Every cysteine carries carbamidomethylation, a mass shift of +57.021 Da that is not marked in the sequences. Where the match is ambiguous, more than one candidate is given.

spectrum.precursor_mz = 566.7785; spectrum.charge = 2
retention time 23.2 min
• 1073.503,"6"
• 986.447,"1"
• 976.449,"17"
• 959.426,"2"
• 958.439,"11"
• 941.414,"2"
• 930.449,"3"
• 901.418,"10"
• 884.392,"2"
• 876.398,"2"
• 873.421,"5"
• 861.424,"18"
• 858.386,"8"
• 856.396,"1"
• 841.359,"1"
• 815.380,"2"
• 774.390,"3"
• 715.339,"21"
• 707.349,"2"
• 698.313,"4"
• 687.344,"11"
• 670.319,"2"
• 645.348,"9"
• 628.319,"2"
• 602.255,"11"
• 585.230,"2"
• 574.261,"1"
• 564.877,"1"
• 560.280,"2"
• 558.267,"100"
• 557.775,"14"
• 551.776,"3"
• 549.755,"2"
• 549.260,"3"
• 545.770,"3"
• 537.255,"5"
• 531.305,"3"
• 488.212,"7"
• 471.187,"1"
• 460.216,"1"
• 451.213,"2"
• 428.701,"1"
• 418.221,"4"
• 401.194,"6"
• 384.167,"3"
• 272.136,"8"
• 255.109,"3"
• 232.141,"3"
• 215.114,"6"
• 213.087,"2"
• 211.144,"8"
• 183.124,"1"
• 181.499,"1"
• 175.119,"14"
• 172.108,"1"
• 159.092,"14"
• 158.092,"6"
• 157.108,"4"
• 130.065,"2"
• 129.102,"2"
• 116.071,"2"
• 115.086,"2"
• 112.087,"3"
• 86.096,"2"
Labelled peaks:
* 175.12 = y1 +R
* 232.14 = y2 +G
* 418.22 = y3 +W
* 531.31 = y4 +L
* 645.35 = y5 +N
* 774.39 = y6 +E
* 861.42 = y7 +S
* 976.45 = y8 +D
* 272.14 = b2 +RD
* 488.21 = b4 +SE
* 602.26 = b5 +N
* 715.34 = b6 +L
* 901.42 = b7 +W
* 451.21 = b7++
* 958.44 = b8 +G
* 157.11 = y1-H2O
* 158.09 = y1-NH3
* 215.11 = y2-NH3
* 401.19 = y3-NH3
* 628.32 = y5-NH3
* 959.43 = y8-NH3
* 255.11 = b2-NH3
* 471.19 = b4-NH3
* 585.23 = b5-NH3
* 698.31 = b6-NH3
* 884.39 = b7-NH3
* 941.41 = b8-NH3
* 460.22 = a4
* 574.26 = a5
* 687.34 = a6
* 873.42 = a7
* 930.45 = a8
* 557.78 = parent-H2O++
* 558.27 = parent-NH3++
* 86.10 = immonium L/I
* 112.09 = immonium R-NH3
* 159.09 = immonium W
Assignment: RDSENLWGR - 0.99
Monoisotopic mass: 1131.5421 Da; Error: +0.3 ppm; Bonds covered: 8 of 8; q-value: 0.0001; Observed mass: 1131.542 Da

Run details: Derived from Lathyrus oleraceus. Recorded for this sample: material: chloroplast membrane fraction; extract: sucrose gradient membrane fraction, in-gel tryptic digest. Digest: trypsin. Which instrument? Orbitrap Eclipse.